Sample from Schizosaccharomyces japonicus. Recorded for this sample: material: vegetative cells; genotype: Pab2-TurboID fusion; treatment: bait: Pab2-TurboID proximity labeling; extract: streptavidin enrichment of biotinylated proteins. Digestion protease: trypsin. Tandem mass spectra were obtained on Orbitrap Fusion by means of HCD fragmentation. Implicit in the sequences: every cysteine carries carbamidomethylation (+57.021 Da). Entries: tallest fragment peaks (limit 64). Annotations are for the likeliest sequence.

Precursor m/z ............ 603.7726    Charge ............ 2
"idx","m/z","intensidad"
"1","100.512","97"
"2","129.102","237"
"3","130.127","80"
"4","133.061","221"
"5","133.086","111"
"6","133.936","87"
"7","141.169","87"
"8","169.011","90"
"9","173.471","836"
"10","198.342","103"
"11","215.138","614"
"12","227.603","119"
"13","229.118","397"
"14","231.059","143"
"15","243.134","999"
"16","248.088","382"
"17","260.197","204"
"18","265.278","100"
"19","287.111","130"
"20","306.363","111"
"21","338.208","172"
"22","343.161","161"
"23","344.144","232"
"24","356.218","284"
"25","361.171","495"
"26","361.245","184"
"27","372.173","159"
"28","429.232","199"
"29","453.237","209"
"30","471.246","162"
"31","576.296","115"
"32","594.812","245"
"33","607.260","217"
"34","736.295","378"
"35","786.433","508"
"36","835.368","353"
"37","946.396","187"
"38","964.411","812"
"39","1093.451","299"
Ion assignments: y1-H2O 129.102 | a2 215.138 | internal-EV 229.118 | b2 243.134 | internal-VED 344.144 | b3 372.173 | b4-H2O 453.237 | b4 471.246 | y5 607.260 | y6 736.295 | y7 835.368 | y8-H2O 946.396 | y8 964.411 | y9 1093.451
Candidates:
* IEEVEDESEK, probability 0.99
Modified residues: none | Monoisotopic mass: 1205.5299 Da | Mass error: +0.6 ppm | Backbone bonds with an ion: 5 of 9 | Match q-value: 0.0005 | From protein: Hsp90-like protein (hsp90, B6JYK3) | Residues: 237-246 | Species: Schizosaccharomyces japonicus | Stretches of unproven order: D6-K10